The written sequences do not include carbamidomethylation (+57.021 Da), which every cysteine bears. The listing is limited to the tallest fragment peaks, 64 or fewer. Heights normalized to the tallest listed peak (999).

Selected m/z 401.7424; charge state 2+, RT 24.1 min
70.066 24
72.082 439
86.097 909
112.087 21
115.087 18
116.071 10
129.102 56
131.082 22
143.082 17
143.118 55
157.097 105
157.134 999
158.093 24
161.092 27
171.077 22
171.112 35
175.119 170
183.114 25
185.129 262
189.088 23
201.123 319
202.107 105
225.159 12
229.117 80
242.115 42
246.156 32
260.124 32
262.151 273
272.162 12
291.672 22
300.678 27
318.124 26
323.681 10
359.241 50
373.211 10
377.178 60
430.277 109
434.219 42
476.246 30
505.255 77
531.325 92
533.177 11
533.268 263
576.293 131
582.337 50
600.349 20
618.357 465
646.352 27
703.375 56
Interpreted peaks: immonium L/I = 86.097, immonium R-NH3 = 112.087, a2 = 157.134, y1-NH3 = 158.093, internal ST-CO = 161.092, internal ST-H2O = 171.077, y1 = 175.119, internal IS-H2O = 183.114, b2 = 185.129, internal ST = 189.088, internal IS = 201.123, internal STA-H2O = 242.115, y2 = 246.156, internal STA = 260.124, b3 = 272.162, y6-H2O²⁺ = 300.678, y3 = 359.241, b4 = 373.211, y4 = 430.277, y5 = 531.325, y6-H2O = 600.349, y6 = 618.357
Proposed peptide: AISTALAR 99%
PTMs: none
Molecular formula: C34H63N11O11
Calculated mass: 801.4709 Da
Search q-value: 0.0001
Protein: 3-oxoacyl-[acyl-carrier-protein] synthase 1 (Beta-ketoacyl-ACP synthase 1) (KAS 1) (fabF, Q0RJL7)
Position in protein: 265-272

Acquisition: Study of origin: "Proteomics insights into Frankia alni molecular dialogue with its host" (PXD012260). This one is from Frankia alni ACN14a. The sample: strain: ACN14a. Proteins were proteolysed with trypsin. Instrument used: Q Exactive.